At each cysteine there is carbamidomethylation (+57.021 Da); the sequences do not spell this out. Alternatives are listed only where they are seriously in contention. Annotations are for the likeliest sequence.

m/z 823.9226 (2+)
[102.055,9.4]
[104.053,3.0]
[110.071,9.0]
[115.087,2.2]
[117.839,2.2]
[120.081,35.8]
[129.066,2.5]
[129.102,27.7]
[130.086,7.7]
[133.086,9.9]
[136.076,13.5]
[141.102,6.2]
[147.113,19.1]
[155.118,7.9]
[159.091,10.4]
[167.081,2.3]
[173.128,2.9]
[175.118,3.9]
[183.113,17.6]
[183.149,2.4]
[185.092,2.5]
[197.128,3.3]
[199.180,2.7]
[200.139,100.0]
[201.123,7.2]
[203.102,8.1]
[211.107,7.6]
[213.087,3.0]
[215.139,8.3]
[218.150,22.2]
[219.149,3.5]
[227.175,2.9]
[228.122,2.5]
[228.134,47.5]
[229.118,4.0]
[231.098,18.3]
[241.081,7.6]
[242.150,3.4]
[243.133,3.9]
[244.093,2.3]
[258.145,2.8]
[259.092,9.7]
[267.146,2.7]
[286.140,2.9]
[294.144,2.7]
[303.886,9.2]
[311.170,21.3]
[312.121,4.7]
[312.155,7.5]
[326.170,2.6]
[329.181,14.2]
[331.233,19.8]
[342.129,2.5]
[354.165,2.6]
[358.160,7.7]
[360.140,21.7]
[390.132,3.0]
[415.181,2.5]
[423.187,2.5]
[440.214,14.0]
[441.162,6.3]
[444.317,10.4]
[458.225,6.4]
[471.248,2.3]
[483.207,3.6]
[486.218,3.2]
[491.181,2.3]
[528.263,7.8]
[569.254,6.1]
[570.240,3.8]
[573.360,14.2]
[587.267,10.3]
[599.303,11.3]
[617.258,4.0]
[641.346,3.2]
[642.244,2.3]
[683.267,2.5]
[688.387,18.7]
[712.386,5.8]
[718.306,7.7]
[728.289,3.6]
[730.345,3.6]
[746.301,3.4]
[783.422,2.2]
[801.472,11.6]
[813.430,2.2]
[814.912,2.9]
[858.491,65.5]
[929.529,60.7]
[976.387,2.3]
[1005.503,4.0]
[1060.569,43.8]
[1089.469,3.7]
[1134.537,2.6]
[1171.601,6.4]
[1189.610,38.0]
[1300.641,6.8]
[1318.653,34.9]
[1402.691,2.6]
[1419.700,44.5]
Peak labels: 147.11 y1, 218.15 y2, 331.23 y3, 444.32 y4, 573.36 y5, 688.39 y6, 801.47 y7, 858.49 y8, 929.53 y9, 1060.57 y10, 1189.61 y11, 1318.65 y12, 1419.70 y13, 228.13 b2, 329.18 b3, 458.23 b4, 587.27 b5, 718.31 b6, 129.10 y1-18, 130.09 y1-17, 201.12 y2-17, 1171.60 y11-18, 1300.64 y12-18, 211.11 b2-17, 311.17 b3-18, 312.16 b3-17, 440.21 b4-18, 569.25 b5-18, 570.24 b5-17, 200.14 a2, 814.91 precursor-18^2, 129.07 AG internal, 197.13 LT-18 internal, 199.18 II-28 internal, 203.10 TE-28 internal, 213.09 TE-18 internal, 215.14 LT internal, 227.18 II internal, 229.12 LD internal, 231.10 TE internal, 241.08 EE-18 internal, 242.15 AGL internal, 243.13 EI internal, 259.09 EE internal, 286.14 GLD internal, 342.13 TEE-18 internal, 358.16 LDE internal, 360.14 TEE internal, 390.13 EEM internal, 415.18 GLDE internal, 491.18 TEEM internal, 102.06 imm. E, 104.05 imm. M
Assignment: NLTEEMAGLDEIIAK
Assignment confidence: 0.99
Modifications: none
Elemental formula: C70H119N17O26S
Calculated mass: 1645.8233 Da
Mass error: +4.5 ppm
Matched intensity: 77%
Measured neutral mass: 1645.831 Da
Residues whose order the peaks leave open: N1-L2

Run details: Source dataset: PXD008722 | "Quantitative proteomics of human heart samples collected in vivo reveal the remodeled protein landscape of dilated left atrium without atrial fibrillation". The sample was taken from Homo sapiens. Conditions of this sample: material: right atrium biopsy; clinical group: mitral valve regurgitation; fraction: 5. Digest: trypsin. Acquisition details: instrument Q Exactive, fragmentation HCD.